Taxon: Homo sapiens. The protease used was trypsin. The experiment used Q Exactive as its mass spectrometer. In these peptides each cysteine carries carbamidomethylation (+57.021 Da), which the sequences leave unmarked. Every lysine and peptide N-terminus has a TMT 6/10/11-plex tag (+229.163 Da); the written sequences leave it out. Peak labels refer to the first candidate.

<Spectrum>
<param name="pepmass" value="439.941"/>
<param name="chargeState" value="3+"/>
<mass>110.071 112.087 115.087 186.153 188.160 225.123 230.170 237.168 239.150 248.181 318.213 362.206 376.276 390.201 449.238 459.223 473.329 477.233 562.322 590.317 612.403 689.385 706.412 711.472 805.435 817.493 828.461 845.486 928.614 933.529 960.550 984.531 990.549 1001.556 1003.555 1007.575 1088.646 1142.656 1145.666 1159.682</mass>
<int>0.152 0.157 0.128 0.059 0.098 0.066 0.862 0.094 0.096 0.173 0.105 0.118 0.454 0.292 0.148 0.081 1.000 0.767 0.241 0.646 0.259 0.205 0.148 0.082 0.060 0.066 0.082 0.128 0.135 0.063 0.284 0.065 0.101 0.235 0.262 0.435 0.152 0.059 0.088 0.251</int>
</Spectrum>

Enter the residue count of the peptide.
It contains 7 residues.

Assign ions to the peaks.
376.276 -> y1, 473.329 -> y2, 237.168 -> y2^2, 928.614 -> y6, 390.201 -> b1, 477.233 -> b2, 590.317 -> b3, 689.385 -> b4, 845.486 -> b5, 612.403 -> y3-17, 711.472 -> y4-17, 459.223 -> b2-18, 828.461 -> b5-17, 362.206 -> a1, 449.238 -> a2, 562.322 -> a3, 817.493 -> a5, 112.087 -> immonium R-17, 230.170 -> tag ion

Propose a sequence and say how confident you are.
CSLVRPK - 99%